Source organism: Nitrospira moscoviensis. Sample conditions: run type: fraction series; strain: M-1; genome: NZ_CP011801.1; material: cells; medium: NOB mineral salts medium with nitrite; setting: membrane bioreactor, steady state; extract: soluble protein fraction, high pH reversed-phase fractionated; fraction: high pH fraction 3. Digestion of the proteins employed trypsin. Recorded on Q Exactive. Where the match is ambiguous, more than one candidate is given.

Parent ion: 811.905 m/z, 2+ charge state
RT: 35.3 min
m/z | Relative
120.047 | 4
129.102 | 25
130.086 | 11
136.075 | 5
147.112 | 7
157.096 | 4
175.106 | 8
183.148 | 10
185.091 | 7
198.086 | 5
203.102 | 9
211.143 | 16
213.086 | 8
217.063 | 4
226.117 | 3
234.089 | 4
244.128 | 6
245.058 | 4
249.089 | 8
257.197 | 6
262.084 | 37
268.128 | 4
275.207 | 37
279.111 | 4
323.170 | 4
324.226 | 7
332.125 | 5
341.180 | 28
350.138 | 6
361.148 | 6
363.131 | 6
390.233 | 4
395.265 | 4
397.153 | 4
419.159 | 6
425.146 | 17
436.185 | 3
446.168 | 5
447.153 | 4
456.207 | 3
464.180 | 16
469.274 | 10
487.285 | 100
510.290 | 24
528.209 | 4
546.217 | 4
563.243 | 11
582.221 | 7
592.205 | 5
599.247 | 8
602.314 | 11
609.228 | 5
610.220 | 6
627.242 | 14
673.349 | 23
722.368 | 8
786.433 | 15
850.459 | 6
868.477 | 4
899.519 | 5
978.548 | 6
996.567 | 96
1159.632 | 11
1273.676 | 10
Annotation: 487.285 (y4); 996.567 (y9); 275.207 (y2); 262.084 (int(M(ox)N)); 341.180 (int(PDK)); 129.102 (y1-H2O); 510.290 (int(PIIAD)); 673.349 (y6); 425.146 (int(M(ox)NY)); 464.180 (b4); 211.143 (int(PI)); 786.433 (y7); 627.242 (b5); 130.086 (y1-NH3); 602.314 (y5); 1159.632 (y10); 563.243 (b5-CH4SO); 183.148 (int(PI-CO)); 469.274 (y4-H2O); 1273.676 (y11); 203.102 (b2); 599.247 (a5); 249.089 (int(TM(ox))); 175.106 (a2); 213.086 (int(DP)); 147.112 (y1); 185.091 (b2-H2O); 324.226 (int(PII)); 244.128 (int(DK)); 610.220 (b5-NH3); 363.131 (int(TM(ox)N)); 257.197 (y2-H2O); 350.138 (b3); 332.125 (b3-H2O); 446.168 (b4-H2O); 899.519 (y8); 136.075 (Y immonium); 609.228 (b5-H2O); 447.153 (b4-NH3); 234.089 (int(M(ox)N-CO)); 395.265 (int(PIIA)); 390.233 (y3); 436.185 (a4); 456.207 (int(DPDK))
Peptide matches:
#1 TTM(ox)NYPIIADPDKK (prob. 0.99)
Modified residues: oxidation on M3 | Elemental formula: C71H115N17O24S | Explained intensity: 87% | Bond coverage: 12 of 13 | From protein: Peroxiredoxin (bcp3, A0A0K2GCR5) | Protein's organism: Nitrospira moscoviensis